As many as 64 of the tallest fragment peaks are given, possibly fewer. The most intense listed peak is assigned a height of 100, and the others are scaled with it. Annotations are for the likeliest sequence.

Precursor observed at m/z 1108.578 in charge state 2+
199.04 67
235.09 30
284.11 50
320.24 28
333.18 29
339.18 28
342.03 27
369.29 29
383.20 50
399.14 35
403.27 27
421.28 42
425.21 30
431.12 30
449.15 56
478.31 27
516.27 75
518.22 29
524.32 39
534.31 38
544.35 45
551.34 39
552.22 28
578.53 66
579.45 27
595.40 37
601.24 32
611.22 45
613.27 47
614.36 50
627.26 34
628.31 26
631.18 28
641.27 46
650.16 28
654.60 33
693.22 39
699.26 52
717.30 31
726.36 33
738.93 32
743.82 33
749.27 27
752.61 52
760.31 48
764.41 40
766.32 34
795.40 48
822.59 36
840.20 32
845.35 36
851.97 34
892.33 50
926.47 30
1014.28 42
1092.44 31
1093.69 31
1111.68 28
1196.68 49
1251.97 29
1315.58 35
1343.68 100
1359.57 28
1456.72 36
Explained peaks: 595.40 = y5+ | 795.40 = y7+ +LS | 1196.68 = y11+ | 1343.68 = y12+ +F | 1456.72 = y13+ +L | 613.27 = b6+ | 760.31 = b7+ +F | 399.14 = a4+
Candidate: LTDPEGFLFSNTVLSTLFSK [0.90]
Modifications: none; Molecular formula: C103H158N22O32; Bonds covered: 6 of 19; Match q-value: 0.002; Source protein: Heme chaperone HemW (Tery_1194, Q116M3); Protein positions: 393-412; Residues the ladder does not order: L1-G6, S10-V13, L14-S15, T16-K20

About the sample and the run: Sample: Trichodesmium erythraeum IMS101. Conditions of this sample: strain: IMS101. The peptides result from digestion with trypsin. The instrument in this experiment was Orbitrap Fusion. Fragment m/z values are accurate only to about 0.5.